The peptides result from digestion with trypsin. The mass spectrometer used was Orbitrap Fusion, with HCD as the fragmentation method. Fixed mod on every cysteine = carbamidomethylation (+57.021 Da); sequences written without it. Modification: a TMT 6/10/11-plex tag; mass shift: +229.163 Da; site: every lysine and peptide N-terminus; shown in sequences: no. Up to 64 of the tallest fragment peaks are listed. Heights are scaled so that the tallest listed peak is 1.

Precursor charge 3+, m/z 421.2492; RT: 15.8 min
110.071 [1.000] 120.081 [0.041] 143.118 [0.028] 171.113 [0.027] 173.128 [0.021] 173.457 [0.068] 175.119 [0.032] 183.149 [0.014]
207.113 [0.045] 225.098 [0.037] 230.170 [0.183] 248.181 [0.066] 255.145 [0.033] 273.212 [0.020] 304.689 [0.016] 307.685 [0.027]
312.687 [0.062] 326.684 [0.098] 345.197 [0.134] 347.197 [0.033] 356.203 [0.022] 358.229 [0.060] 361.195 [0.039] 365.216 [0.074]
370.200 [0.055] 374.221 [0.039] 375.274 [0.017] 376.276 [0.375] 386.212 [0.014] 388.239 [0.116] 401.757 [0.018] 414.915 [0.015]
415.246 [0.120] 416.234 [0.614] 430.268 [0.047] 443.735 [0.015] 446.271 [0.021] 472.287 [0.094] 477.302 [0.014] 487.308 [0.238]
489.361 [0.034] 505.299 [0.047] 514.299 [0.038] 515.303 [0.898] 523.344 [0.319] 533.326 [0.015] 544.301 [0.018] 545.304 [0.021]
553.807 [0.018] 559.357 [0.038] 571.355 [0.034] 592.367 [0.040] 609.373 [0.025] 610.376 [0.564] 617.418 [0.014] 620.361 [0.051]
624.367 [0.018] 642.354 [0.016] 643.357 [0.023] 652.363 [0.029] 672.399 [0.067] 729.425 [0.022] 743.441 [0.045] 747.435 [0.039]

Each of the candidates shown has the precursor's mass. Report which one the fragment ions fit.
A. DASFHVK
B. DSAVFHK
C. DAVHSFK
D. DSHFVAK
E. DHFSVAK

Candidate C.

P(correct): 99%
Peak annotations: {"y1": 376.276, "y2": 523.344, "y3": 610.376, "y4": 747.435, "y4^2": 374.221, "b1": 345.197, "b2": 416.234, "b3": 515.303, "b4": 652.363, "b4^2": 326.684, "b5^2": 370.200, "b6^2": 443.735, "y3-18": 592.367, "y4-18": 729.425, "y4-18^2": 365.216, "b5-18^2": 361.195, "a2": 388.239, "a3": 487.308, "a4": 624.367, "parent-18^3": 415.246, "int AV-28": 143.118, "int AV": 171.113, "int HS": 225.098, "Imm-H": 110.071, "Imm-F": 120.081, "whole tag": 230.170}